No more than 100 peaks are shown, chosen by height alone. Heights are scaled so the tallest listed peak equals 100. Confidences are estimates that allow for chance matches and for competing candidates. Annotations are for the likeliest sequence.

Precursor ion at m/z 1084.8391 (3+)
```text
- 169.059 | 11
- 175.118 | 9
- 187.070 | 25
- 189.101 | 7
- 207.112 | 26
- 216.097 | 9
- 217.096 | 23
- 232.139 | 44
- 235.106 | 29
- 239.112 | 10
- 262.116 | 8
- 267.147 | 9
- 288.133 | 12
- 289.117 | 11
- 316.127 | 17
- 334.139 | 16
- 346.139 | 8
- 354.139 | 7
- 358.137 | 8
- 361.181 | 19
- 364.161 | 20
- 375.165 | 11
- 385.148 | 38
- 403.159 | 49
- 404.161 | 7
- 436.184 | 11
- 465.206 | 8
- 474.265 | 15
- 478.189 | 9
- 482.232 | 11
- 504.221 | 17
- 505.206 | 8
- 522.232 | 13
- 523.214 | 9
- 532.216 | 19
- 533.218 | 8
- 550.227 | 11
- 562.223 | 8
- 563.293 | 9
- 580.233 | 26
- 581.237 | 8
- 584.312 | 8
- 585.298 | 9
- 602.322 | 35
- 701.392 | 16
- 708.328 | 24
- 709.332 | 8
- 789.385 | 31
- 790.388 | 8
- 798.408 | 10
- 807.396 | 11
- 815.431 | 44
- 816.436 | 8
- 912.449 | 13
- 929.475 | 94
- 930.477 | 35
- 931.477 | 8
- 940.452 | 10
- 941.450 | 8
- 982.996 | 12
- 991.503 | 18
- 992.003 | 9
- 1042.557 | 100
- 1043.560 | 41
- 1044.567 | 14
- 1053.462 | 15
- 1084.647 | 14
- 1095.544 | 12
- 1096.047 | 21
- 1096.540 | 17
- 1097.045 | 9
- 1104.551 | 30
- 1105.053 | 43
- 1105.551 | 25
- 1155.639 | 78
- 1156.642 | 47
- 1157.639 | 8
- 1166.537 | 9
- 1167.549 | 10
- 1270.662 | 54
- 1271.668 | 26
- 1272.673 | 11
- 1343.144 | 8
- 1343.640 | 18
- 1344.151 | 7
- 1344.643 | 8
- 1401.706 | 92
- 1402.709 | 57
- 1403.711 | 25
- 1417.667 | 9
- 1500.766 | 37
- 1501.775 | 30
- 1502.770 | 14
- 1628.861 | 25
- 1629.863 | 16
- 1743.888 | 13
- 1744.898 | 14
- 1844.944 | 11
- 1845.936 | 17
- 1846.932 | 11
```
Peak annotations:
1042.557,y9
929.475,y8
1401.706,y12
1155.639,y10
1402.709,y12+i
1270.662,y11
403.159,b4-H2O
1156.642,y10+i
815.431,y7
232.139,y2
1105.053,y19²⁺+i
1043.560,y9+i
1500.766,y13
602.322,y5
930.477,y8+i
1501.775,y13+i
1104.551,y19²⁺
235.106,int. FS
580.233,int. PEHTD
207.112,int. FS-CO
1271.668,y11+i
1403.711,y12+2i
1105.551,y19²⁺+2i
187.070,b2
1628.861,y14
708.328,int. PEHTDK
217.096,int. FS-H2O
1096.047,y19-NH3²⁺
364.161,int. PEH
361.181,y3
991.503,y17²⁺
1343.640,y23²⁺+i
1845.936,y16+i
1096.540,y19-NH3²⁺+i
316.127,b3-H2O
701.392,y6
1629.863,y14+i
334.139,b3
474.265,y4
1502.770,y13+2i
1044.567,y9+2i
1744.898,y15+i
912.449,y8-NH3
1743.888,y15
1095.544,y19-H2O²⁺
982.996,y17-NH3²⁺
1272.673,y11+2i
550.227,b5-H2O
1844.944,y16
482.232,int. HTDK
169.059,b2-H2O
1846.932,y16+2i
798.408,y7-NH3
239.112,int. HT
175.118,y1
1097.045,y19-NH3²⁺+2i
478.189,int. FNTD
585.298,y5-NH3
216.097,int. NT
992.003,y17²⁺+i
465.206,int. PEHT
346.139,int. VMD
1343.144,y23²⁺
262.116,int. FN
584.312,y5-H2O
1344.643,y23²⁺+3i
581.237,int. PEHTD+i
931.477,y8+2i
816.436,y7+i
709.332,int. PEHTDK+i
1157.639,y10+2i
1344.151,y23²⁺+2i
354.139,int. HTD
404.161,b4-H2O+i
Shortlist:
  EGFSFFNTDPEHTDKVMDILNNVQLEGR (near certain, 99%)
Mods: none
Error: -7.3 ppm
Intensity explained: 84%
Taxon: Flavobacterium johnsoniae
Measured neutral mass: 3251.495 Da
Order taken from the database: E1-G2, S4-F5, F6-D9, P10-E11

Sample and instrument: The sample was taken from Flavobacterium johnsoniae UW101. Conditions of this sample: strain: UW101; material: soluble fraction; extract: SDS-PAGE gel bands, trypsin digest. The digest was prepared with trypsin. Tandem mass spectra were obtained on Orbitrap Fusion Lumos.